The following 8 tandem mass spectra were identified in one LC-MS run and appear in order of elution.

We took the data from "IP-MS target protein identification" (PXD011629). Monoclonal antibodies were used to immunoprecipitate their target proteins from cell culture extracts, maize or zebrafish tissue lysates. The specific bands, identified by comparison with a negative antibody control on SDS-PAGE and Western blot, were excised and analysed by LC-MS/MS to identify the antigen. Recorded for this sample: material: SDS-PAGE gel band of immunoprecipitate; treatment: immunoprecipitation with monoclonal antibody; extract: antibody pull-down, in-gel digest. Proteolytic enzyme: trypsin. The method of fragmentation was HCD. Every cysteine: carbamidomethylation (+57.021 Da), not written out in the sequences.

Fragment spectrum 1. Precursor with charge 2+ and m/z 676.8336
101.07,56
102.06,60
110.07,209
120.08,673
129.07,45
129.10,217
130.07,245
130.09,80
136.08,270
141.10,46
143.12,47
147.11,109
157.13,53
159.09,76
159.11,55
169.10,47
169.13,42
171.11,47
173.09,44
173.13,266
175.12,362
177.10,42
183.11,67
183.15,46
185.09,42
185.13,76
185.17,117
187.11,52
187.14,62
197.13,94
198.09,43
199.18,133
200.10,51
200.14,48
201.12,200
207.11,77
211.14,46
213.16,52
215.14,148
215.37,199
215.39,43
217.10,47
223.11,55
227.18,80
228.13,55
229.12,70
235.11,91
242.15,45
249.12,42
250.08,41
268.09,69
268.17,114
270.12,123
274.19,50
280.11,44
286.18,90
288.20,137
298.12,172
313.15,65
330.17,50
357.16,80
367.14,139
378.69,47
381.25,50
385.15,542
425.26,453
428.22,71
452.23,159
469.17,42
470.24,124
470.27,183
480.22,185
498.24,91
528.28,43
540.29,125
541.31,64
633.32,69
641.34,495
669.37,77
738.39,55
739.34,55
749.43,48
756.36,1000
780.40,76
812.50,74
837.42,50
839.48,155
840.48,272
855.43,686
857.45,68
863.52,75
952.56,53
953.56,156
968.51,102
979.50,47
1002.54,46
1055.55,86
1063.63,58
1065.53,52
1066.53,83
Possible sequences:
- (-17.03)-QWSLVDTDHLR, probability 0.99
PTMs: cyclisation to pyroglutamate on the N-terminus; Matched intensity: 51%; Bond coverage: 9 of 10; Order not fixed by the main ion series: Q1-W2
Assignments: 756.36: y6, 855.43: y7, 385.15: b3, 641.34: y5, 425.26: y3, 175.12: y1, 173.13: internal SL-CO, 110.07: imm. H, 201.12: internal SL, 480.22: b4-H2O, 298.12: b2, 367.14: b3-H2O, 288.20: y2, 540.29: y4, 470.24: a4, 270.12: a2, 185.17: internal LV-CO, 968.51: y8, 498.24: b4, 1055.55: y9, 357.16: a3, 159.09: imm. W, 428.22: y7++, 183.11: internal SL-H2O, 101.07: imm. Q, 739.34: y6-NH3, 213.16: internal LV, 837.42: y7-H2O, 378.69: y6++, 280.11: b2-H2O, 528.28: y9++, 469.17: internal DTDH

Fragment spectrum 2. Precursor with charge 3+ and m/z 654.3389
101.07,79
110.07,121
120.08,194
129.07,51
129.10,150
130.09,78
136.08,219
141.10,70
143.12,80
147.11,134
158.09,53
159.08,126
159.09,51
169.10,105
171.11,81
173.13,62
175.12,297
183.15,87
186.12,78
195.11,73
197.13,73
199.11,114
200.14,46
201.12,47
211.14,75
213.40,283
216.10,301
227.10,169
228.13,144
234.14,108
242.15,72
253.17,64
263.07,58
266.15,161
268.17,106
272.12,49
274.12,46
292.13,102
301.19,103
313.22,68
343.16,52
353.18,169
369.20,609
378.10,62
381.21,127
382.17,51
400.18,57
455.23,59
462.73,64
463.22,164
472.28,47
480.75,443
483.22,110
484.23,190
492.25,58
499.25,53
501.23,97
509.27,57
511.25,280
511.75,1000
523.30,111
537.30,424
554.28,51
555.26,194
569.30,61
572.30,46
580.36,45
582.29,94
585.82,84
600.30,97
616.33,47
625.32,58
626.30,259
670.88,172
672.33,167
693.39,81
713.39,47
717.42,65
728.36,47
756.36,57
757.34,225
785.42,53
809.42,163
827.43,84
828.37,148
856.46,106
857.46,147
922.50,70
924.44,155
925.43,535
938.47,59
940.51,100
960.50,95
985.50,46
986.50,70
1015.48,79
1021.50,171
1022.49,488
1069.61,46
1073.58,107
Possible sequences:
- TGGLGDVLGGLPPAMAANGHR, probability 0.99
PTMs: none; Matched intensity: 29%; Bond coverage: 13 of 20; Order not fixed by the main ion series: T1-G2, L4-D6, P13-A14, A17-N18, G19-H20
Assignments: 369.20: y3, 216.10: b3, 175.12: y1, 511.25: y10++, 1021.50: y10, 809.42: b10-H2O, 266.15: internal PPA, 924.44: y9, 228.13: internal GGL, 159.08: b2, 110.07: imm. H, 483.22: b6-H2O, 268.17: internal GLP, 940.51: b11, 600.30: b7, 501.23: b6, 582.29: b7-H2O, 827.43: b10, 922.50: b11-H2O, 462.73: y9++, 625.32: y6, 756.36: y7, 158.09: y1-NH3, 343.16: internal GLGD, 554.28: y5, 272.12: internal GDV, 713.39: b8, 274.12: internal AMA, 572.30: a7

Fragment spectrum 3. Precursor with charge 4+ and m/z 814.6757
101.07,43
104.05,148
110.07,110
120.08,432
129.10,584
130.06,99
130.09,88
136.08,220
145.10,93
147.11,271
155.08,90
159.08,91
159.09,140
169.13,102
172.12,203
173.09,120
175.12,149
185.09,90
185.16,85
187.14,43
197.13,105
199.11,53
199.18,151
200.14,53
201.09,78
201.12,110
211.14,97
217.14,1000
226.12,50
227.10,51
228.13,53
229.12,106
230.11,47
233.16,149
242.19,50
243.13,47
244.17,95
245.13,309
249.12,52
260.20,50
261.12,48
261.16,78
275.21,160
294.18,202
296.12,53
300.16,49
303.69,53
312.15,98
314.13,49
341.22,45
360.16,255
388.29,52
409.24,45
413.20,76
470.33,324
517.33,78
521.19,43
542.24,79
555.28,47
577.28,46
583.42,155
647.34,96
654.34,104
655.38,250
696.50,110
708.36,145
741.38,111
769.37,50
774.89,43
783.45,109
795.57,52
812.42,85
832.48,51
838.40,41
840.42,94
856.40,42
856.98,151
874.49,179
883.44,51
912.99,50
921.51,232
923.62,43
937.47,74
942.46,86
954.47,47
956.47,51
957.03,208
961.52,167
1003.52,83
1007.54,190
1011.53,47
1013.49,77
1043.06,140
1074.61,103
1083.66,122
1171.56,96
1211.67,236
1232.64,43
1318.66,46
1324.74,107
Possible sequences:
- MIDPVKEEASAATAEFLQLHLESVEELKK, probability 0.99
PTMs: none; Matched intensity: 59%; Bond coverage: 19 of 28; Protein's organism: Homo sapiens; Order not fixed by the main ion series: M1-I2, P4-E8, S10-A11, L17-Q18, S23-E25
Assignments: 217.14: a2, 129.10: y1-H2O, 120.08: imm. F, 245.13: b2, 147.11: y1, 360.16: b3, 1211.67: y10, 921.51: y15++, 957.03: y16++, 1007.54: y17++, 961.52: y8, 275.21: y2, 856.98: y14++, 233.16: internal FL-CO, 104.05: imm. M, 1043.06: y18++, 173.09: internal AT, 201.12: internal ID-CO, 110.07: imm. H, 783.45: y13++, 1324.74: y11, 229.12: internal ID, 197.13: internal PV, 654.34: internal PVKEEA, 1074.61: y9, 169.13: internal PV-CO, 312.15: internal DPV, 1171.56: b11, 145.10: internal AT-CO, 159.08: internal AS, 155.08: internal AT-H2O, 130.09: y1-NH3, 942.46: b8, 201.09: internal EA, 261.16: internal FL, 517.33: y4, 1013.49: b9, 388.29: y3, 832.48: y7, 912.99: y15-NH3++, 242.19: internal LK, 243.13: internal LE, 230.11: internal ASA, 577.28: b11-H2O++, 101.07: imm. Q

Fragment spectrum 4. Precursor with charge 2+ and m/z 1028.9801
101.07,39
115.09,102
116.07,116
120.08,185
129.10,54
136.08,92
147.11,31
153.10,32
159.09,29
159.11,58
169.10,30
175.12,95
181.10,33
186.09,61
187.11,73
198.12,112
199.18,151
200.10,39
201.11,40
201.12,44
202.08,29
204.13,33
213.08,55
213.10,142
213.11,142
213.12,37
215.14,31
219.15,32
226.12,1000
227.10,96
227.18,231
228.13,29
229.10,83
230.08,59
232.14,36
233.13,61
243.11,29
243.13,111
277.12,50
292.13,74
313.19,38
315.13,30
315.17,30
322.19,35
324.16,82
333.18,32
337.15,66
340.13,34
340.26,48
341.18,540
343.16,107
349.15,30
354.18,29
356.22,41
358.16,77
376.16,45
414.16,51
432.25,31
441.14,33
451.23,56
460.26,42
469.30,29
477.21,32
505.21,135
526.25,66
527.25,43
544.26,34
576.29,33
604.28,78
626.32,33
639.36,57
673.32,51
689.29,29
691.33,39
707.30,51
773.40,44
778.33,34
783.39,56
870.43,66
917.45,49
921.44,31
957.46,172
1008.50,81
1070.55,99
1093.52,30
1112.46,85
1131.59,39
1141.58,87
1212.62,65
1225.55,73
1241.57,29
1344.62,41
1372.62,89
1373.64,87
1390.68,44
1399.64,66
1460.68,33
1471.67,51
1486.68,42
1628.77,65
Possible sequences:
- SVLEDFFTATEGQYQPQP, probability 0.90
PTMs: none; Matched intensity: 37%; Bond coverage: 5 of 17; Protein's organism: Homo sapiens; Order not fixed by the main ion series: S1-V2, L3-D5, F7-Q15, P16-Q17
Assignments: 226.12: y2-H2O, 341.18: y3, 120.08: imm. F, 116.07: y1, 227.10: y2-NH3, 136.08: imm. Y, 324.16: y3-NH3, 358.16: internal LED, 187.11: b2, 526.25: b5-H2O, 159.11: a2, 451.23: y4-H2O, 673.32: b6-H2O, 101.07: imm. Q, 691.33: b6, 544.26: b5, 477.21: internal GQYQ, 921.44: b8-H2O, 315.13: internal EGQ, 1093.52: b10-H2O, 349.15: internal GQY, 169.10: b2-H2O, 354.18: internal QPQ
Probably mixed in: LLLEPMFEVPNSDIVCVEVDKEVVEGK, charge 3, m/z 1029.86; its peaks: 147.11: y1, 204.13: y2, 227.18: b2, 333.18: y3, 340.26: b3, 432.25: y4, 469.30: b4, 1131.59: y10, 1390.68: y12

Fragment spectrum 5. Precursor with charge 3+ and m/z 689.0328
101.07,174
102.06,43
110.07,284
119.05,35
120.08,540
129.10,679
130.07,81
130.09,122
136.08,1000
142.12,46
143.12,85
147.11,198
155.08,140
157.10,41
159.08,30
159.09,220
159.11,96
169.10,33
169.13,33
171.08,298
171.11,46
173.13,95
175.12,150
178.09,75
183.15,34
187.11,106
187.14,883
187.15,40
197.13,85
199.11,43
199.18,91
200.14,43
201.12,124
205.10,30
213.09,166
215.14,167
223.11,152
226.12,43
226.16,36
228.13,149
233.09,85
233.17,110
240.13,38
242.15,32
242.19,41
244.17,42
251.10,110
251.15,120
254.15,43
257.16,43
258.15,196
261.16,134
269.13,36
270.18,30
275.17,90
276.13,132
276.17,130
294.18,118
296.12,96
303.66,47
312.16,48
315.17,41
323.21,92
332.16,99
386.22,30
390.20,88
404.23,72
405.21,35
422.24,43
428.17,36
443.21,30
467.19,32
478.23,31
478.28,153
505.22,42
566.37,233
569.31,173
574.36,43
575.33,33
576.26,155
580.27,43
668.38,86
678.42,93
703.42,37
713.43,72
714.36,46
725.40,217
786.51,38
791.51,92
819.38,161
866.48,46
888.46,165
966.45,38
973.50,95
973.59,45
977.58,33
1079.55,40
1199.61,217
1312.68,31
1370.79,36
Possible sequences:
- YSVQFKLPDVYGVFQFK, probability 0.99
PTMs: none; Matched intensity: 40%; Bond coverage: 10 of 16; Order not fixed by the main ion series: Y1-S2, V3-Q4, F5-L7, P8-V10
Assignments: 136.08: imm. Y, 129.10: y1-H2O, 120.08: imm. F, 725.40: y6, 1199.61: y10, 147.11: y1, 101.07: imm. Q, 569.31: y4, 888.46: y7, 223.11: a2, 276.17: y2-H2O, 130.09: y1-NH3, 294.18: y2, 251.10: b2, 332.16: b3-H2O, 668.38: y5, 233.09: b2-H2O, 404.23: y3-H2O, 312.16: internal PDV, 866.48: b7, 422.24: y3, 315.17: internal SVQ, 405.21: y3-NH3, 478.23: b4
Probably mixed in: TIFTGHTAVVEDVSWHLLHESLFGSVADDQK, charge 5, m/z 688.54; its peaks: 215.14: b2, 275.17: y2, 390.20: y3, 505.22: y4, 576.26: y5, 819.38: y8, 966.45: y9

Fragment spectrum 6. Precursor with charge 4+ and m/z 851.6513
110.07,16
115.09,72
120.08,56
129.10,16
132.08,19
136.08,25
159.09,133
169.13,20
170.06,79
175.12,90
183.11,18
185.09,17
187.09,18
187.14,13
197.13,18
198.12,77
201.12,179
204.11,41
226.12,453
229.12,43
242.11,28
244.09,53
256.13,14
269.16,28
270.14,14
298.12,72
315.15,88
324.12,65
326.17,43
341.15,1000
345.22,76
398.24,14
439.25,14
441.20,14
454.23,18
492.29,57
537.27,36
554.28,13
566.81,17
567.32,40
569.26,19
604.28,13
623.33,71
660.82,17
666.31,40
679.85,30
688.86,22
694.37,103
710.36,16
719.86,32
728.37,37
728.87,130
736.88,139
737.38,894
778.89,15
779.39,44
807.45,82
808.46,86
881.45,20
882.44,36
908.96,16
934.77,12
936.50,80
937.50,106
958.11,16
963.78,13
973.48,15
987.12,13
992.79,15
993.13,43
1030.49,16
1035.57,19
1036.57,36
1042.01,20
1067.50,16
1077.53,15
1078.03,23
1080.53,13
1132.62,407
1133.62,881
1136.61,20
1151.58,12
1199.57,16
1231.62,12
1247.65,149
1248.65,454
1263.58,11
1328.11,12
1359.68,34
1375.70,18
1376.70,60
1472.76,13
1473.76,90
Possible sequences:
- WQISSFEEQDAHELFHVITSSLEDERDR, probability 0.90
PTMs: none; Matched intensity: 9%; Bond coverage: 14 of 27; Protein's organism: Homo sapiens; Order not fixed by the main ion series: W1-Q2, E7-D10, L14-F15, T19-D27
Assignments: 159.09: imm. W, 175.12: y1, 315.15: b2, 298.12: b2-NH3, 120.08: imm. F, 993.13: y25+++ isotope, 1078.03: y18++ isotope, 1042.01: y17++, 660.82: y11++, 710.36: y12++, 1030.49: y26+++, 110.07: imm. H, 908.96: y15++, 992.79: y25+++, 1077.53: y18++, 778.89: y13++, 973.48: y16++, 604.28: y10++, 963.78: y24+++, 1328.11: y22++, 934.77: y23+++
Probably mixed in: DLPQDPVELAMFGLR, charge 2, m/z 850.94; its peaks: 229.12: b2, 326.17: b3, 345.22: y3, 454.23: b4, 492.29: y4, 569.26: b5, 623.33: y5, 666.31: b6, 694.37: y6, 807.45: y7, 936.50: y8, 1035.57: y9, 1132.62: y10, 1247.65: y11, 1375.70: y12, 1472.76: y13

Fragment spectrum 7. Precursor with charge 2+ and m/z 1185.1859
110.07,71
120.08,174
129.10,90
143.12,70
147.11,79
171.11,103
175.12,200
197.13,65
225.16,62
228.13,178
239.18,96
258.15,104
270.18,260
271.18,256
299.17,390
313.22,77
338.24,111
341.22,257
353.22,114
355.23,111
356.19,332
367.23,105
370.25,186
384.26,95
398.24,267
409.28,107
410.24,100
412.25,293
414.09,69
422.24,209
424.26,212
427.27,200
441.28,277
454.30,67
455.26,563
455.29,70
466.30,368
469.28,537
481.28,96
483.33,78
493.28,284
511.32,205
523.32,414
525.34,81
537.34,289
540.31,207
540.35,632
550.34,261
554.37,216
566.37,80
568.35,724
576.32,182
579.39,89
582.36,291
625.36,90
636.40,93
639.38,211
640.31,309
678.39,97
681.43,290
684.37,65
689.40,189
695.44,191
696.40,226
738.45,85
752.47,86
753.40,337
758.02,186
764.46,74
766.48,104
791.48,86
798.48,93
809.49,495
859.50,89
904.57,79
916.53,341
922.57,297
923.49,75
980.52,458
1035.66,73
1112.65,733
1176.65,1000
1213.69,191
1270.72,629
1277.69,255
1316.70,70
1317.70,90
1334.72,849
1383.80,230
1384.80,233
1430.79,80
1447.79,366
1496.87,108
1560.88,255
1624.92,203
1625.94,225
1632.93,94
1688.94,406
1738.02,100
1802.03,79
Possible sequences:
- GLVAGGIIGALLGTPVGGLLM(+15.99)AFQK, probability 0.99
PTMs: oxidation on M21; Matched intensity: 67%; Bond coverage: 20 of 24; Protein's organism: Homo sapiens; Order not fixed by the main ion series: G1-L2, P15-V16, G18-L19, F23-Q24
Assignments: 1176.65: y11, 1334.72: y13, 1112.65: y11-CH4SO, 568.35: b7, 540.35: a7, 1270.72: y13-CH4SO, 455.26: b6, 809.49: b10, 980.52: y9, 1688.94: y17, 299.17: internal AGGI, 1447.79: y14, 916.53: y9-CH4SO, 753.40: y6, 640.31: y5, 922.57: b11, 681.43: b8, 537.34: internal PVGGLL, 493.28: y4, 398.24: b5, 550.34: b7-H2O, 270.18: b3, 341.22: b4, 1560.88: y15, 1277.69: y12, 1384.80: y14-CH4SO isotope, 1383.80: y14-CH4SO, 424.26: internal PVGGL, 422.24: y3, 427.27: a6, 1213.69: y12-CH4SO, 689.40: y6-CH4SO, 370.25: a5, 576.32: y5-CH4SO, 228.13: internal VAG, 120.08: imm. F, 355.23: internal IIGA, 258.15: y2-NH3, 171.11: b2, 1738.02: y18-CH4SO, 1317.70: y13-NH3, 129.10: y1-H2O, 859.50: y8-CH4SO, 791.48: b10-H2O, 738.45: b9, 1430.79: y14-NH3, 1802.03: y18, 147.11: y1, 904.57: b11-H2O, 313.22: a4, 923.49: y8, 1035.66: b12, 1316.70: y13-H2O, 143.12: a2, 197.13: internal PV

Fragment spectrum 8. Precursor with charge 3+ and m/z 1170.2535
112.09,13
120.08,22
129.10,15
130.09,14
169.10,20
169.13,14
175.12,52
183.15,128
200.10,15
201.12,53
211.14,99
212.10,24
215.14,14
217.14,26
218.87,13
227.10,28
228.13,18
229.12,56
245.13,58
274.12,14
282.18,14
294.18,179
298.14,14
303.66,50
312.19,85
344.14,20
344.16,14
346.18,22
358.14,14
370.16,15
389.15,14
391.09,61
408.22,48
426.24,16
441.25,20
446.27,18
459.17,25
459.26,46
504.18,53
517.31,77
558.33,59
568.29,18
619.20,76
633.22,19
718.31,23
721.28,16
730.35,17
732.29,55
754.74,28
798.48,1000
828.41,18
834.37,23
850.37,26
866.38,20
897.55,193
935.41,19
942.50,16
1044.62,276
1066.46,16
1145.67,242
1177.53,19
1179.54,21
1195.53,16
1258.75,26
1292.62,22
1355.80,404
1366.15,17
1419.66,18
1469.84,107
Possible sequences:
- LMTPEM(+15.99)FSEILCDDLDLNPLTFVPAIASAIR, probability 0.85
PTMs: oxidation on M6; Matched intensity: 84%; Bond coverage: 14 of 30; Protein's organism: Homo sapiens; Order not fixed by the main ion series: L1-M2, P4-F7, S8-I10, L11-L17, P24-I26, S28-I30
Assignments: 798.48: y8, 1355.80: y13, 1044.62: y10, 1145.67: y11, 897.55: y9, 294.18: internal PLT-H2O, 183.15: internal PL-CO, 1469.84: y14, 211.14: internal PL, 312.19: internal PLT, 517.31: y5, 391.09: internal CDD, 558.33: internal PLTFV, 245.13: b2, 229.12: internal DL, 504.18: internal LCDD, 201.12: internal DL-CO, 175.12: y1, 459.26: internal PLTF, 227.10: internal PE, 217.14: a2, 1258.75: y12, 459.17: internal DDLD, 212.10: internal NP, 120.08: imm. F, 346.18: b3, 169.10: internal PA, 344.14: internal DDL, 866.38: b7, 1177.53: b10-H2O, 446.27: y4, 228.13: internal LN, 426.24: internal NPLT, 1195.53: b10, 282.18: internal PAI, 215.14: internal LT, 389.15: internal LCD, 274.12: internal LC, 112.09: imm. R-NH3